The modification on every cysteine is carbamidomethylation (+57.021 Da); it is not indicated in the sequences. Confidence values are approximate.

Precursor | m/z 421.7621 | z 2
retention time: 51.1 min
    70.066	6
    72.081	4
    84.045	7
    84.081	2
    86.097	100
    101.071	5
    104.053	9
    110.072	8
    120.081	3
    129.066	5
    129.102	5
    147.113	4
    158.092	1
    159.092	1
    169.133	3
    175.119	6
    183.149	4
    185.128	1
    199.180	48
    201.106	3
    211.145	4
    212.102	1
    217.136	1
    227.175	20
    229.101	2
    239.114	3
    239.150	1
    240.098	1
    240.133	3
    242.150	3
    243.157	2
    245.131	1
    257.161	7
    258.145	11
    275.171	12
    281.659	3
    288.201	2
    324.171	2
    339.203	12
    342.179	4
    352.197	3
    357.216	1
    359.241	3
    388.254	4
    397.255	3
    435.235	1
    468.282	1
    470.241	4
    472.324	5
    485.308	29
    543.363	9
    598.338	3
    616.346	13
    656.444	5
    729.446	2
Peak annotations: immonium P = 70.07, immonium Q-NH3 = 84.05, immonium K-NH3 = 84.08, immonium L/I = 86.10, immonium Q = 101.07, immonium M = 104.05, y1-H2O = 129.10, y1 = 147.11, PL-CO internal = 183.15, a2 = 199.18, MP-CO internal = 201.11, PL internal = 211.15, LM-CO internal = 217.14, b2 = 227.18, MP internal = 229.10, LQ internal = 242.15, y4++ = 243.16, LM internal = 245.13, y2-H2O = 257.16, y2-NH3 = 258.15, y2 = 275.17, PLQ internal = 339.20, y3 = 388.25, y4-NH3 = 468.28, MPLQ internal = 470.24, y4 = 485.31, y5 = 616.35
Suggested sequence: LLMPLQK (high)
Mods: none
Elemental formula: C39H71N9O9S
Mass error: +0.1 ppm
Explained intensity: 78%
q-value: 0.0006
Organism: Dreissena polymorpha
Residues whose order the peaks leave open: none

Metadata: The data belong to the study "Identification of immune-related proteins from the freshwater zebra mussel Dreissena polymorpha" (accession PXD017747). Sample: Dreissena polymorpha. Digest: trypsin. The instrument was Q Exactive HF.